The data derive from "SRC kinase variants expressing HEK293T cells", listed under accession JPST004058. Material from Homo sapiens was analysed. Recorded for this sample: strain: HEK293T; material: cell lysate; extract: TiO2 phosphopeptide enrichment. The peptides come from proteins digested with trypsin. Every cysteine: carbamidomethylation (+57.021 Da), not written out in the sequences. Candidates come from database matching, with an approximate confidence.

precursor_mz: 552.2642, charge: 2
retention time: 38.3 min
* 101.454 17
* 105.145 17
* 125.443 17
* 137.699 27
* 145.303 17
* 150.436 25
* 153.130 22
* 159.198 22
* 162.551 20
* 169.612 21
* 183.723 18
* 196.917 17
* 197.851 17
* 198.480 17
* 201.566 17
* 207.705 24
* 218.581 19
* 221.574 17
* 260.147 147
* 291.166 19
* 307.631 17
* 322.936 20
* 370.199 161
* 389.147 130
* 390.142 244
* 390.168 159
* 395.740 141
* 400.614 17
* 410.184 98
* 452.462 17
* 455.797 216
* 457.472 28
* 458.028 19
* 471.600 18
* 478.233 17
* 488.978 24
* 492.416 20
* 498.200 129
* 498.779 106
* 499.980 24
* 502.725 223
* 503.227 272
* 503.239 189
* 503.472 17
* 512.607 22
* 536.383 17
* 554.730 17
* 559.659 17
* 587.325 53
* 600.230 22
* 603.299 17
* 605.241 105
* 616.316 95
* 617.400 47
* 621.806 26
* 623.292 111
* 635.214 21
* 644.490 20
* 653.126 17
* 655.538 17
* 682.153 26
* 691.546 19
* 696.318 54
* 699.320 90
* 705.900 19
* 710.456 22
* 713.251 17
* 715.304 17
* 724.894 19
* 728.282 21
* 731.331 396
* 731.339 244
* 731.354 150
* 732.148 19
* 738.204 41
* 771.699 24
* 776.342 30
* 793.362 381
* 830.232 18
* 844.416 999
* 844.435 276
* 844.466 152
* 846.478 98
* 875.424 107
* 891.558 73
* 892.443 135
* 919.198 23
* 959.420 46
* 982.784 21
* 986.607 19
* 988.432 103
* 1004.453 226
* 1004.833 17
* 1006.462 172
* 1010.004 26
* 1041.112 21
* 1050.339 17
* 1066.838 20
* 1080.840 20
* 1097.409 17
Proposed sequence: VCLDIIY[Phospho]K (0.99)
PTMs: phosphorylation on Y7; Formula: C47H79N10O16PS; Error: +0.4 ppm; Bonds covered: 6 of 7; Protein's organism: Homo sapiens; Observed mass: 1102.514 Da; Order not fixed by the main ion series: Y7-K8
What each peak is: 389.147: internal CLD | 390.142: y2 | 502.725: y7 2+ | 503.227: y3 | 616.316: y4 | 731.339: y5 | 844.416: y6 | 1004.453: y7